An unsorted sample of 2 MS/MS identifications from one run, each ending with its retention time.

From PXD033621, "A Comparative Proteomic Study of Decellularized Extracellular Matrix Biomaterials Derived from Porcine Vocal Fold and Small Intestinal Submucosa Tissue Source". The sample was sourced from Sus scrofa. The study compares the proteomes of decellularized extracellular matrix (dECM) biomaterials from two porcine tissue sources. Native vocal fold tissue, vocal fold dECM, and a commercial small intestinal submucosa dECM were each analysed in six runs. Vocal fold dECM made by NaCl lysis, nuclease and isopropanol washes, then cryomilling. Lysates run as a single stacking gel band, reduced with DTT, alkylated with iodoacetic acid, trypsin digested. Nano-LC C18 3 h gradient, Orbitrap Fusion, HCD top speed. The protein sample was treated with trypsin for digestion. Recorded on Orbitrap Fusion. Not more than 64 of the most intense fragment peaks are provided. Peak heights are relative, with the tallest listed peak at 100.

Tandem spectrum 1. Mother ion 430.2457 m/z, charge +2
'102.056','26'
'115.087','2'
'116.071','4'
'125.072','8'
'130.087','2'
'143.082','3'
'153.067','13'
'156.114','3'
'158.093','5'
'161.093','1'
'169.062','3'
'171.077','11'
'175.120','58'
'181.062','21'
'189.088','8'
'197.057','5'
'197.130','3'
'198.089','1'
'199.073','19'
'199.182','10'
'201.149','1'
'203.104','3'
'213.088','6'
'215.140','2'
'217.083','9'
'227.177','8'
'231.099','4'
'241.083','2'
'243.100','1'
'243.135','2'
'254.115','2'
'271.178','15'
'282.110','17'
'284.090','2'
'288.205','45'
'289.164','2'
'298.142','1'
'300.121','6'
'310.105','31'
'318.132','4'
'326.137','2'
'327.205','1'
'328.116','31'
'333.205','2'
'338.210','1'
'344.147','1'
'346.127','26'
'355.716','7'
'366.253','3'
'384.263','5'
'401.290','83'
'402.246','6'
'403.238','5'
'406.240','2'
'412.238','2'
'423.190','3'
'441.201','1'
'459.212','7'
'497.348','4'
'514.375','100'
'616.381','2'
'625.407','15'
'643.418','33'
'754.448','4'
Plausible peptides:
* TDT(fo)LLLR, probable, 90%
Annotation:
'102.056','26' = ?
'115.087','2' = ?
'116.071','4' = ?
'125.072','8' = ?
'130.087','2' = ?
'143.082','3' = ?
'153.067','13' = ?
'156.114','3' = ?
'158.093','5' = y1-NH3
'161.093','1' = ?
'169.062','3' = ?
'171.077','11' = ?
'175.120','58' = y1
'181.062','21' = ?
'189.088','8' = a2
'197.057','5' = ?
'197.130','3' = ?
'198.089','1' = ?
'199.073','19' = b2-H2O
'199.182','10' = int(LL-CO)
'201.149','1' = ?
'203.104','3' = ?
'213.088','6' = ?
'215.140','2' = int(T(fo)L-CO)
'217.083','9' = b2
'227.177','8' = int(LL)
'231.099','4' = ?
'241.083','2' = ?
'243.100','1' = ?
'243.135','2' = int(T(fo)L)
'254.115','2' = ?
'271.178','15' = y2-NH3
'282.110','17' = ?
'284.090','2' = ?
'288.205','45' = y2
'289.164','2' = ?
'298.142','1' = ?
'300.121','6' = ?
'310.105','31' = ?
'318.132','4' = a3
'326.137','2' = ?
'327.205','1' = ?
'328.116','31' = b3-H2O
'333.205','2' = ?
'338.210','1' = ?
'344.147','1' = ?
'346.127','26' = b3
'355.716','7' = ?
'366.253','3' = ?
'384.263','5' = y3-NH3
'401.290','83' = y3
'402.246','6' = ?
'403.238','5' = ?
'406.240','2' = ?
'412.238','2' = ?
'423.190','3' = ?
'441.201','1' = b4-H2O
'459.212','7' = b4
'497.348','4' = y4-NH3
'514.375','100' = y4
'616.381','2' = ?
'625.407','15' = y5-H2O
'643.418','33' = y5
'754.448','4' = ?
Elution time: 70.2 minutes

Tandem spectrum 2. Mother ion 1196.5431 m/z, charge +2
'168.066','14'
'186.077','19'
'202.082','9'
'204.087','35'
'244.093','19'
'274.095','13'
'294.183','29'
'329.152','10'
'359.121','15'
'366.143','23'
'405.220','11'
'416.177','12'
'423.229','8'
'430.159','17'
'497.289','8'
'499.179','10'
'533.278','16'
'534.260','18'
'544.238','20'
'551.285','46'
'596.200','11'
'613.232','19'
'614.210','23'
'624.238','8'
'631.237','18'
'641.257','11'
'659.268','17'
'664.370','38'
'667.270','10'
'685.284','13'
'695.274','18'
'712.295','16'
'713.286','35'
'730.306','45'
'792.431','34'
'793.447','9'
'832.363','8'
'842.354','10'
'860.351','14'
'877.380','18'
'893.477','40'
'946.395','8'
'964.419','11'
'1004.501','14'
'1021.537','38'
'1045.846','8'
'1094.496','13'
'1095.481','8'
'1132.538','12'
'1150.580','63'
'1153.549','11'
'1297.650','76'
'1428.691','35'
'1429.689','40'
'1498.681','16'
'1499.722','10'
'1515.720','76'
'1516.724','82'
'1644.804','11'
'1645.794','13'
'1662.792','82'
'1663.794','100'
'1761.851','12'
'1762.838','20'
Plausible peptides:
* ADGAN(deam)SNVFSMFEQTQIQEFK, secure, 98%
Annotation:
'168.066','14' = ?
'186.077','19' = ?
'202.082','9' = int(SN)
'204.087','35' = ?
'244.093','19' = b3
'274.095','13' = ?
'294.183','29' = y2
'329.152','10' = ?
'359.121','15' = int(DGAN(deam))
'366.143','23' = ?
'405.220','11' = y3-H2O
'416.177','12' = int(N(deam)SNV)
'423.229','8' = y3
'430.159','17' = b5
'497.289','8' = ?
'499.179','10' = b6-H2O
'533.278','16' = y4-H2O
'534.260','18' = y4-NH3
'544.238','20' = ?
'551.285','46' = y4
'596.200','11' = ?
'613.232','19' = b7-H2O
'614.210','23' = b7-NH3
'624.238','8' = ?
'631.237','18' = b7
'641.257','11' = ?
'659.268','17' = ?
'664.370','38' = y5
'667.270','10' = ?
'685.284','13' = ?
'695.274','18' = ?
'712.295','16' = b8-H2O
'713.286','35' = b8-NH3
'730.306','45' = b8
'792.431','34' = y6
'793.447','9' = ?
'832.363','8' = ?
'842.354','10' = ?
'860.351','14' = b9-NH3
'877.380','18' = b9
'893.477','40' = y7
'946.395','8' = b10-H2O
'964.419','11' = ?
'1004.501','14' = y8-NH3
'1021.537','38' = y8
'1045.846','8' = ?
'1094.496','13' = ?
'1095.481','8' = ?
'1132.538','12' = ?
'1150.580','63' = y9
'1153.549','11' = ?
'1297.650','76' = y10
'1428.691','35' = y11
'1429.689','40' = y11 iso1
'1498.681','16' = ?
'1499.722','10' = ?
'1515.720','76' = y12
'1516.724','82' = y12 iso1
'1644.804','11' = ?
'1645.794','13' = ?
'1662.792','82' = y13
'1663.794','100' = y13 iso1
'1761.851','12' = y14
'1762.838','20' = ?
Elution time: 117.0 minutes